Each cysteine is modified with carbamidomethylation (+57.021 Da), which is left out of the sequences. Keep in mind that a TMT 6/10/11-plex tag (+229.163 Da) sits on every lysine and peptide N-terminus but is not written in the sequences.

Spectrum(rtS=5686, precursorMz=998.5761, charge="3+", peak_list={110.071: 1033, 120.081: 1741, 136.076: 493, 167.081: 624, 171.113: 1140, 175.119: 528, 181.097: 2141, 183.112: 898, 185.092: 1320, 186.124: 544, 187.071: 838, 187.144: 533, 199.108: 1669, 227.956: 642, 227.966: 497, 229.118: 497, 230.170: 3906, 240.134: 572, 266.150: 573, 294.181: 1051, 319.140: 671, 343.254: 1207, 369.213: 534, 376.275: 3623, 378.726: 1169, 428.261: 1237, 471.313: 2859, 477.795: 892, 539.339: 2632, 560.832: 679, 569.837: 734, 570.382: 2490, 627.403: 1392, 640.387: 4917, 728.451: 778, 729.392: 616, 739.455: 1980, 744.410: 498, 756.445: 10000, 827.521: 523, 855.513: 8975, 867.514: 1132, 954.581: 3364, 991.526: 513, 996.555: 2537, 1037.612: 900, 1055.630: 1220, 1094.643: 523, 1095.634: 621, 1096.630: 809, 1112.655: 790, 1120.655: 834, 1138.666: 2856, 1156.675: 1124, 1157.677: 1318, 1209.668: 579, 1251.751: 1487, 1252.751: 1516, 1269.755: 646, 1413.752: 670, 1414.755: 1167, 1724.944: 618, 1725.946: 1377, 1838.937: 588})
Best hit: LQVGEVVTTIPTIGFNVEQVTYK (0.90)
Elemental formula: C132[13C]8H227N29[15N]2O40; Theoretical neutral mass: 2992.6891 Da; Mass error: +5.8 ppm; Explained intensity: 79%; Neutral mass: 2992.706 Da; Stretches of unproven order: P11-I13, G14-F15
Explained peaks: 120.081 -> imm F | 136.076 -> imm Y | 171.113 -> int(IG) | 181.097 -> int(PT-H2O) | 187.071 -> int(GE) | 199.108 -> int(PT) | 229.118 -> int(EV) | 230.170 -> intact tag | 319.140 -> int(GFN) | 343.254 -> b(1)+ | 369.213 -> int(PTIG) | 376.275 -> y(1)+ | 471.313 -> b(2)+ | 539.339 -> y(2)+ | 570.382 -> b(3)+ | 627.403 -> b(4)+ | 640.387 -> y(3)+ | 728.451 -> a(5)+ | 739.455 -> y(4)+ | 756.445 -> b(5)+ | 827.521 -> a(6)+ | 855.513 -> b(6)+ | 867.514 -> y(5)+ | 954.581 -> b(7)+ | 996.555 -> y(6)+ | 1037.612 -> b(8)-H2O+ | 1055.630 -> b(8)+ | 1095.634 -> y(7)+ | 1096.630 -> y(7)+ 13C | 1138.666 -> b(9)-H2O+ | 1156.675 -> b(9)+ | 1157.677 -> b(9)+ 13C | 1209.668 -> y(8)+ | 1251.751 -> b(10)-H2O+ | 1252.751 -> b(10)-H2O+ 13C | 1269.755 -> b(10)+ | 1413.752 -> y(10)+ | 1724.944 -> y(13)+

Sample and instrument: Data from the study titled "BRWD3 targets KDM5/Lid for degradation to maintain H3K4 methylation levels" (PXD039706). The sample material stems from Drosophila melanogaster. The sample: material: embryos; time: 18-24 h after egg laying; extract: anti-HA immunoprecipitation; mixed conditions: BRWD3-HA IP and Oregon-R control IP, 3 replicates each. The protein sample was treated with trypsin for digestion. Instrument: Orbitrap Fusion; fragmentation: HCD.